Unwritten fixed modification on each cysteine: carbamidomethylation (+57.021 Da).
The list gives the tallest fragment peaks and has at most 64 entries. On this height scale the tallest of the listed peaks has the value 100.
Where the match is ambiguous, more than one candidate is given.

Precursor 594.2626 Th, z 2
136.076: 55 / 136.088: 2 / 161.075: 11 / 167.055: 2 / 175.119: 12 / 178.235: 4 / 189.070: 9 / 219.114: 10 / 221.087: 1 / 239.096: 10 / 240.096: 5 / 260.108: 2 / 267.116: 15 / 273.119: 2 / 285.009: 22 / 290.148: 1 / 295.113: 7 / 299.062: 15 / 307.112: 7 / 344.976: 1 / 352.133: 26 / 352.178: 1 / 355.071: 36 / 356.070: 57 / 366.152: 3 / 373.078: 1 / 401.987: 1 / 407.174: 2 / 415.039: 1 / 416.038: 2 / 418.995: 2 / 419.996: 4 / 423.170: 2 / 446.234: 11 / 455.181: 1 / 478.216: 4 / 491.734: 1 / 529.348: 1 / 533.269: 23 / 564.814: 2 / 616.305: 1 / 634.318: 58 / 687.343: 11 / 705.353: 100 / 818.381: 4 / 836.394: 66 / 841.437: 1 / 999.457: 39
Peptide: GMYMATSGVDR
P(correct): 99%
Could also be: n/a
Mass error: -0.4 ppm | Matched intensity: 69% | Bonds covered: 8 of 10 | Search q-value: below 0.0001 | Measured neutral mass: 1186.511 Da | Residues the ladder does not order: G1-M2, G8-V9
What each peak is:
136.076: 55 = imm Y / 136.088: 2 = ? / 161.075: 11 = a2 / 167.055: 2 = ? / 175.119: 12 = y1 / 178.235: 4 = ? / 189.070: 9 = b2 / 219.114: 10 = ? / 221.087: 1 = ? / 239.096: 10 = ? / 240.096: 5 = ? / 260.108: 2 = ? / 267.116: 15 = MY-CO internal / 273.119: 2 = y2-NH3 / 285.009: 22 = ? / 290.148: 1 = y2 / 295.113: 7 = MY internal / 299.062: 15 = ? / 307.112: 7 = ? / 344.976: 1 = ? / 352.133: 26 = b3 / 352.178: 1 = ? / 355.071: 36 = ? / 356.070: 57 = ? / 366.152: 3 = YMA internal / 373.078: 1 = ? / 401.987: 1 = ? / 407.174: 2 = ? / 415.039: 1 = ? / 416.038: 2 = ? / 418.995: 2 = ? / 419.996: 4 = ? / 423.170: 2 = ? / 446.234: 11 = y4 / 455.181: 1 = ? / 478.216: 4 = ? / 491.734: 1 = ? / 529.348: 1 = ? / 533.269: 23 = y5 / 564.814: 2 = ? / 616.305: 1 = y6-H2O / 634.318: 58 = y6 / 687.343: 11 = y7-H2O / 705.353: 100 = y7 / 818.381: 4 = y8-H2O / 836.394: 66 = y8 / 841.437: 1 = ? / 999.457: 39 = y9

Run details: The study covers Spodoptera frugiperda and Trichoplusia ni. Sample details: strain: High Five; material: cells; extract: tryptic peptides, high pH reversed-phase prefractionated; method: MaxQuant Andromeda peak list, HCD FTMS. The proteins were cleaved with trypsin. These are deconvoluted peaks, so an ion of higher charge, the precursor included, can appear at its 1+ m/z.